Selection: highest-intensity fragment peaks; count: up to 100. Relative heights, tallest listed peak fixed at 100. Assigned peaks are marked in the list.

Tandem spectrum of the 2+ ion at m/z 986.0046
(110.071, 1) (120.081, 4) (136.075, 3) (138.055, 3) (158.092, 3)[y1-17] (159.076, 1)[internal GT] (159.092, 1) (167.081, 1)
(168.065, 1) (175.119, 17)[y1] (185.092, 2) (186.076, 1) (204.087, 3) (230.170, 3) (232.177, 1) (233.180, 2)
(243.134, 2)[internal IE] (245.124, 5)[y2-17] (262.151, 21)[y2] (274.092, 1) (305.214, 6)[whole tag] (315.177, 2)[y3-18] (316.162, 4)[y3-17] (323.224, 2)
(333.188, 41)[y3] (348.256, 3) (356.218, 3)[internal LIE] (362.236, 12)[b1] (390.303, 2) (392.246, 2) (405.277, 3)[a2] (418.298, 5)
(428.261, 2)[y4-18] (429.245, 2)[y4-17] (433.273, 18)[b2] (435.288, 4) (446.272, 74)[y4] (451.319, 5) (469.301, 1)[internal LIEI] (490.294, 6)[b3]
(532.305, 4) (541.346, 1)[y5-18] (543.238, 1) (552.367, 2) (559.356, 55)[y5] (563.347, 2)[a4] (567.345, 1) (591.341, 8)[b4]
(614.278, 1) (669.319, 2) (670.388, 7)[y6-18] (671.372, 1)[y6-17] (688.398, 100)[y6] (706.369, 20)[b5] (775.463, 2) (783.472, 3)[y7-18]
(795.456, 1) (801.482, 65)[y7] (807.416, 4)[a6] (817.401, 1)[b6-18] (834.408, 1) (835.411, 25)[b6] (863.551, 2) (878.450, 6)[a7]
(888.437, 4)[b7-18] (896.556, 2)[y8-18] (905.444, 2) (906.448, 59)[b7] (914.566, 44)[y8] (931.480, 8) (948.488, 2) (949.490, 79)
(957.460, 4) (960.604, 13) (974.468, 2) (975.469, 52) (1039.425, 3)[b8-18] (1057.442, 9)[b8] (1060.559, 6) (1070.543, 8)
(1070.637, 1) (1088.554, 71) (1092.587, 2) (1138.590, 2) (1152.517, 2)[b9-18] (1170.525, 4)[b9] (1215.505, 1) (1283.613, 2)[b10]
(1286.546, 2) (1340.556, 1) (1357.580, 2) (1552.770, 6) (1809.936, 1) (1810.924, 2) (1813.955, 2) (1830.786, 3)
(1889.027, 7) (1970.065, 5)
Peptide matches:
1) [TMTpro]-GAGTDEAC[Trioxidation]LIEILASR (prob. 90%)
Precursor mass error: -0.2 ppm; Bonds covered: 15 of 15; Neutral mass: 1969.995 Da

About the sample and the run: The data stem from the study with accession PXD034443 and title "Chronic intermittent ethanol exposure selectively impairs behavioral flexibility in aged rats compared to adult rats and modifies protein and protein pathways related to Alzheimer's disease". Species: Rattus norvegicus. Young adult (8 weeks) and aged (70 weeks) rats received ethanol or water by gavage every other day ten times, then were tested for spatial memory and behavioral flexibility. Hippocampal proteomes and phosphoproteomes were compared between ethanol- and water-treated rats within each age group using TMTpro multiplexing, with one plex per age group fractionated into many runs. Sample details: material: hippocampus; time: aged (70 weeks old at start); tmt mix: ethanol gavage and water gavage rats; fraction: 19. Digestion: trypsin. The instrument was Q Exactive HF.